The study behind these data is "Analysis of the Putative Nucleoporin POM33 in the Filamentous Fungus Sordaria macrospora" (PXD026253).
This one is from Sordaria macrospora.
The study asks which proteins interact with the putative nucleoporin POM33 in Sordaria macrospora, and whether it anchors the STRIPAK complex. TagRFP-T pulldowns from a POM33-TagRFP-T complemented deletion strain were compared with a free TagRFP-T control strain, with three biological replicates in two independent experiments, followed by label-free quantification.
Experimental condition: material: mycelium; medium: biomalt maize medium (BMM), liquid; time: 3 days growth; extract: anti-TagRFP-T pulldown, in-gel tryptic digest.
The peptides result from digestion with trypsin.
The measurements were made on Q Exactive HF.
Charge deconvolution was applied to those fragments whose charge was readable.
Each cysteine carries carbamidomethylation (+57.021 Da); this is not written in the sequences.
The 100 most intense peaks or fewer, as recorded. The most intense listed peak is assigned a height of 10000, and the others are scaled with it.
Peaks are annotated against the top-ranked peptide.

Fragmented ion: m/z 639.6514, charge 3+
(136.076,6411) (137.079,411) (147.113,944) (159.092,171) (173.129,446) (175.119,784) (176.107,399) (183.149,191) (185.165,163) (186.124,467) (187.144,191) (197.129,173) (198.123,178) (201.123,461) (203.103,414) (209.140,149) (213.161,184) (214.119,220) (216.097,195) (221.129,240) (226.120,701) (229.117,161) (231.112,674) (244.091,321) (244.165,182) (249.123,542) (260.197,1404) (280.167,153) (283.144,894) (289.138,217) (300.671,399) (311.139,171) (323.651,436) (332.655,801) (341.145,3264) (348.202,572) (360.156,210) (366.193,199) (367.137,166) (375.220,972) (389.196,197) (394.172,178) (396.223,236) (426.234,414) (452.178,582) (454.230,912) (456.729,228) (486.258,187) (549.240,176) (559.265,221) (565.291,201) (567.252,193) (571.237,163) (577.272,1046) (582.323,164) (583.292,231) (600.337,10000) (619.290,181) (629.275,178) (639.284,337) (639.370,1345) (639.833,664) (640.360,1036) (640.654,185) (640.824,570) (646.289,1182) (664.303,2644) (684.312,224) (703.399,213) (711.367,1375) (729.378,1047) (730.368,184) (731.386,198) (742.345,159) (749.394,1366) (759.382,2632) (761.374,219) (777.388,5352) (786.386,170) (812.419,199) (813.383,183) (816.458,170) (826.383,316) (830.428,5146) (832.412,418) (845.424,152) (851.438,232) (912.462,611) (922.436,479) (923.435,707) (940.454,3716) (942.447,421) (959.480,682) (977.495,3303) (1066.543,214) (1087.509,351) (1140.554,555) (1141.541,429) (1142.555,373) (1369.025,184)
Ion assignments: 136.076: immonium Y; 137.079: immonium Y isotope; 147.113: y1; 173.129: SL-CO internal; 183.149: a2; 198.123: PQ-CO internal; 201.123: SL internal; 216.097: QD-CO internal; 221.129: FT-CO internal; 226.120: PQ internal; 229.117: DL internal; 231.112: FT-H2O internal; 244.091: QD internal; 249.123: FT internal; 260.197: y2; 283.144: YF-CO internal; 289.138: b5++; 300.671: y5++; 311.139: YF internal; 323.651: b6-H2O++; 332.655: b6++; 341.145: PQD internal; 348.202: b3; 367.137: HND internal; 375.220: y3; 389.196: b7++; 454.230: PQDL internal; 486.258: y4-NH3; 559.265: b5-H2O; 577.272: b5; 582.323: y5-H2O; 600.337: y5; 646.289: b6-H2O; 664.303: b6; 711.367: y6-H2O; 729.378: y6; 749.394: a7; 759.382: b7-H2O; 777.388: b7; 812.419: y7-H2O; 813.383: y7-NH3; 830.428: y7; 912.462: a8; 922.436: b8-H2O; 923.435: b8-NH3; 940.454: b8; 959.480: y8-H2O; 977.495: y8; 1087.509: b9; 1140.554: y9
First choice: PLHNDSLYFTEPQDLK
P(correct): 0.99
Modified residues: none
Matched intensity: 81%
Bond coverage: 11 of 15
Species: Sordaria macrospora
Neutral mass: 1915.932 Da
Stretches of unproven order: P1-H3, N4-D5, P12-Q13